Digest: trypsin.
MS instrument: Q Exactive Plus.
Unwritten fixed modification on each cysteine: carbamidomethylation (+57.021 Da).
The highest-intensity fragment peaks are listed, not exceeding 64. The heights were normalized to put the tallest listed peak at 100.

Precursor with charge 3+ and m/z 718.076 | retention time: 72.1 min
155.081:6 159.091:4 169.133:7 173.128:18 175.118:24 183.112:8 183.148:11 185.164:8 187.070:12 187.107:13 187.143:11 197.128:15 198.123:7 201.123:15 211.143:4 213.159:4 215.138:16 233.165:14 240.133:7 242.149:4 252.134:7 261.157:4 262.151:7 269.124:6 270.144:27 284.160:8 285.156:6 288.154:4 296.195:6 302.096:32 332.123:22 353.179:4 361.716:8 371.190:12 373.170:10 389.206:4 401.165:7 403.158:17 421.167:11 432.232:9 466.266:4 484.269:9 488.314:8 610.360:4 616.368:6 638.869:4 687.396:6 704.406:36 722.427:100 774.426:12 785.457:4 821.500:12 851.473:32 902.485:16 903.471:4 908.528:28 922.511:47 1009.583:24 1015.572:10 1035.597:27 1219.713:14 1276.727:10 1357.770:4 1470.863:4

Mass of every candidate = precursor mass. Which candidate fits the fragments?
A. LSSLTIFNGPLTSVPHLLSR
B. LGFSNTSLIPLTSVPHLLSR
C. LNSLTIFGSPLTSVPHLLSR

Option A. A count of matched b and y ions gives 14 for A, 10 for B and 10 for C.

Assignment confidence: 98%
Fragment ions: y1 (175.12) | y2 (262.15) | y4 (488.31) | y6 (722.43) | y6²⁺ (361.72) | y7 (821.50) | y8 (908.53) | y9 (1009.58) | y11 (1219.71) | y11²⁺ (610.36) | y12 (1276.73) | y12²⁺ (638.87) | b2 (201.12) | b3 (288.15) | b2-H2O (183.11) | b3-H2O (270.14) | b5-H2O (484.27) | a2 (173.13) | internal NGP (269.12) | internal SVP (284.16)